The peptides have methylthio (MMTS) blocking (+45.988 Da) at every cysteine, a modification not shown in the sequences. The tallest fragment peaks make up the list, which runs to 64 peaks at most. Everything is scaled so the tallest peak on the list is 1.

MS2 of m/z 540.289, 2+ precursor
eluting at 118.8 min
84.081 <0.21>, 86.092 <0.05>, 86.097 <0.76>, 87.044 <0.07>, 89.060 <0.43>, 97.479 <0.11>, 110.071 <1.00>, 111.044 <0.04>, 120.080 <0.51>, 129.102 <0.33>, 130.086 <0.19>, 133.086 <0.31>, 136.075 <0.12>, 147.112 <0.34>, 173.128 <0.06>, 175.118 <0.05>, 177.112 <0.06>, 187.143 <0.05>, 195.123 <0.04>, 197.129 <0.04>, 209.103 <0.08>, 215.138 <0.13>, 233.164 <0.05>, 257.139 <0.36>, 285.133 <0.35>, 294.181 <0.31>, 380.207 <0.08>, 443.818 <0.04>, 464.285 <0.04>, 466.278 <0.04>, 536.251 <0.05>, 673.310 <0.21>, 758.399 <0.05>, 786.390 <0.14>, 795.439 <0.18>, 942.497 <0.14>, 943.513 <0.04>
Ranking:
* HFLSMGIFK: 99%
Modified residues: none | Matched intensity: 74% | Backbone bonds with an ion: 6 of 8 | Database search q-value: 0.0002 | Organism: Saccharomyces cerevisiae | Neutral mass: 1078.563 Da | Order taken from the database: L3-M5
Peaks accounted for: {"Imm-K-NH3": 84.081, "Imm-L/I": 86.097, "Imm-H": 110.071, "Imm-F": 120.080, "y(1)-H2O": 129.102, "y(1)-NH3": 130.086, "y(1)": 147.112, "a(2)": 257.139, "b(2)": 285.133, "y(2)": 294.181, "b(3)-H2O": 380.207, "y(4)": 464.285, "b(6)": 673.310, "a(7)": 758.399, "b(7)": 786.390, "y(7)": 795.439, "y(8)": 942.497}

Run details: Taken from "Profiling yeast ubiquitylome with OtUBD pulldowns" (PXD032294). This sample is of Saccharomyces cerevisiae origin. The sample: material: whole cell lysate, affinity pulldown eluate; medium: YPD; time: mid-exponential phase. The proteins were cleaved with trypsin. For these measurements the instrument was Q Exactive.